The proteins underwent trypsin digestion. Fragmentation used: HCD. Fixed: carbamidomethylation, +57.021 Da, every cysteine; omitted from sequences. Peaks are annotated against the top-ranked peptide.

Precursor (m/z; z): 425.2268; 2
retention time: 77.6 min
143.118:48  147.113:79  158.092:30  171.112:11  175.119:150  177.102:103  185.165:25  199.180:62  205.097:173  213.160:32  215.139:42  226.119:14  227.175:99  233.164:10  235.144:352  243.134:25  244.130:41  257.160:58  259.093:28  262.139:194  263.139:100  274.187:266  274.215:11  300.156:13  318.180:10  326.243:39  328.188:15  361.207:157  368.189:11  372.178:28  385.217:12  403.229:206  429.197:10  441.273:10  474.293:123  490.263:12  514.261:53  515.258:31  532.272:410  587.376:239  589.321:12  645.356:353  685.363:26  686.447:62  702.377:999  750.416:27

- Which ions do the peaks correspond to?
  y1 +R at 175.119, y2 +V at 274.187, y3 +E at 403.229, y4 +E at 532.272, y5 +L at 645.356, y6 +G at 702.377, b2 +FG at 205.097, b3 +L at 318.180, y1-NH3 at 158.092, y2-NH3 at 257.160, y3-H2O at 385.217, y4-H2O at 514.261, a2 at 177.102, GL-CO internal at 143.118, GL internal at 171.112, LE-CO internal at 215.139, LE internal at 243.134, EE internal at 259.093, GLE internal at 300.156, LEE internal at 372.178, GLEE internal at 429.197

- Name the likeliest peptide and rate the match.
  FGLEEVR - firm
Likely also present: YVILVDK (2+, m/z 425.26): y1 at 147.113, y2 at 262.139, b2 at 263.139, y3 at 361.207, y4 at 474.293, y5 at 587.376, y6 at 686.447